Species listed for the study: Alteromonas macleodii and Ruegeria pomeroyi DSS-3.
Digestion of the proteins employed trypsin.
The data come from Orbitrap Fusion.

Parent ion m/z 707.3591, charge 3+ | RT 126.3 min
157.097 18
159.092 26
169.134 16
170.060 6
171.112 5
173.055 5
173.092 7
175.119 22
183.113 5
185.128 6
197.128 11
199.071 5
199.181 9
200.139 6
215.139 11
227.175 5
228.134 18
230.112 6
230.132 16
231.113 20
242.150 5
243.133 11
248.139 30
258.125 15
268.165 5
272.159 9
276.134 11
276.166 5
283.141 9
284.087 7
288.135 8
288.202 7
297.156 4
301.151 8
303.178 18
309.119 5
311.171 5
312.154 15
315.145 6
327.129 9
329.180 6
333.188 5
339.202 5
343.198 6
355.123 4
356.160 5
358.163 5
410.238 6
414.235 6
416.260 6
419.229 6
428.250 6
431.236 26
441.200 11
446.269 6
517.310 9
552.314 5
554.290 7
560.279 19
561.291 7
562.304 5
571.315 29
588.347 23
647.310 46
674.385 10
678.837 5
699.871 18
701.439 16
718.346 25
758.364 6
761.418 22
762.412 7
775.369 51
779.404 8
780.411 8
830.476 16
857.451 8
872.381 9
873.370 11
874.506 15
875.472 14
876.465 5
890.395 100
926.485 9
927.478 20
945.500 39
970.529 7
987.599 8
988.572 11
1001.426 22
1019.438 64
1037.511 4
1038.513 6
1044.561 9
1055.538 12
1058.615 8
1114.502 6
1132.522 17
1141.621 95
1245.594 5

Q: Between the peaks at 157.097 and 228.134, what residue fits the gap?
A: The peaks are 71.037 apart, matching alanine (A) with residue mass 71.037.

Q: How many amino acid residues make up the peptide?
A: Residues: 21.

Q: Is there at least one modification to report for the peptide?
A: Yes (deamidation on N13).

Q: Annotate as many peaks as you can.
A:
y1 +R: 175.119
y3 +GA: 303.178
y4 +Q: 431.236
y5 +E: 560.279
y6 +S: 647.310
y7 +A: 718.346
y8 +G: 775.369
y9 +N[Deamidated]: 890.395
y10 +E: 1019.438
y11 +L: 1132.522
b2 +GV: 157.097
b3 +A: 228.134
b4 +T: 329.180
y9-H2O: 872.381
y9-NH3: 873.370
y10-H2O: 1001.426
y11-H2O: 1114.502
b4-H2O: 311.171
b6-H2O: 552.314
b9-H2O: 857.451
b10-H2O: 970.529
a3: 200.139
internal-VAT: 272.159
internal-ATQ-H2O: 283.141
internal-ATQ: 301.151
internal-TQI: 343.198
internal-LEN[Deamidated]: 358.163
internal-ATQI: 414.235
internal-IFSA: 419.229

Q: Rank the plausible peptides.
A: GVATQIFSALLEN[Deamidated]GASEQGAR
Posterior probability: 99%
Also possible: n/a

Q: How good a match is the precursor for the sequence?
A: By calculation the m/z is 707.3588, which means an error of +0.4 ppm.

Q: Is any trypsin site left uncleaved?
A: No, none.